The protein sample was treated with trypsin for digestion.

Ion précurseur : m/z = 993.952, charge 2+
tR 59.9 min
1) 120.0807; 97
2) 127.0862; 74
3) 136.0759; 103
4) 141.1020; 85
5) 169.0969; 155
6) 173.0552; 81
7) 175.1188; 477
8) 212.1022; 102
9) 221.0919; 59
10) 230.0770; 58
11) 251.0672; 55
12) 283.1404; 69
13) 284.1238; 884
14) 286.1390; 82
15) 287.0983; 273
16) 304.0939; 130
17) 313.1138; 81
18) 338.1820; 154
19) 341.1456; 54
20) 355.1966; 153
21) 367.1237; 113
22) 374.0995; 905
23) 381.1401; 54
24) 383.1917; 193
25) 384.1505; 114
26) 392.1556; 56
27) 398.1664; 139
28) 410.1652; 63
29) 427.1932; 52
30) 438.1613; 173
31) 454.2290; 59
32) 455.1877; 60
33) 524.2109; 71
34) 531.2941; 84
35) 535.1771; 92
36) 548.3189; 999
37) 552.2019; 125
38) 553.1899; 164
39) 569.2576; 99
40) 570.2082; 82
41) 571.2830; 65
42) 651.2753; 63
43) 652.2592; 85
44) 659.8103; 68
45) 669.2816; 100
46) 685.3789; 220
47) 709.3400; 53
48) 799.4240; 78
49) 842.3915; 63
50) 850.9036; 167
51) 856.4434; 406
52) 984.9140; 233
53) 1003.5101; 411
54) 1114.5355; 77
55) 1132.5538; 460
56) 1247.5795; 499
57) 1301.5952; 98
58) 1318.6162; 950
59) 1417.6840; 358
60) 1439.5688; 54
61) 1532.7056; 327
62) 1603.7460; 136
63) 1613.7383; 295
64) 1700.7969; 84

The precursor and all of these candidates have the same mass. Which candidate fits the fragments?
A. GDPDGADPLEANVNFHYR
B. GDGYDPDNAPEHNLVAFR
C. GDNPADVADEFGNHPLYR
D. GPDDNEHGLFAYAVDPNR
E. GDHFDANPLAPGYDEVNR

C.

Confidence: secure, 99%
Identified fragments:
Imm-F: 120.0807
Imm-Y: 136.0759
PA-28 internal: 141.1020
PA internal: 169.0969
b2: 173.0552
y1: 175.1188
NP internal: 212.1022
DN internal: 230.0770
NPA internal: 283.1404
PAD internal: 284.1238
ADV internal: 286.1390
b3: 287.0983
y2: 338.1820
b4-17: 367.1237
PADV internal: 383.1917
b4: 384.1505
DNPA internal: 398.1664
a5: 427.1932
b5-17: 438.1613
PADVA internal: 454.2290
b5: 455.1877
y4-17: 531.2941
y4: 548.3189
b6-18: 552.2019
b6-17: 553.1899
PADVAD internal: 569.2576
b7-18: 651.2753
b7-17: 652.2592
y11^2+: 659.8103
b7: 669.2816
y5: 685.3789
y12^2+: 709.3400
y6: 799.4240
y15-17^2+: 842.3915
y15^2+: 850.9036
y7: 856.4434
y8: 1003.5101
y9-18: 1114.5355
y9: 1132.5538
y10: 1247.5795
y11-17: 1301.5952
y11: 1318.6162
y12: 1417.6840
b14: 1439.5688
y13: 1532.7056
y14: 1603.7460
y15: 1700.7969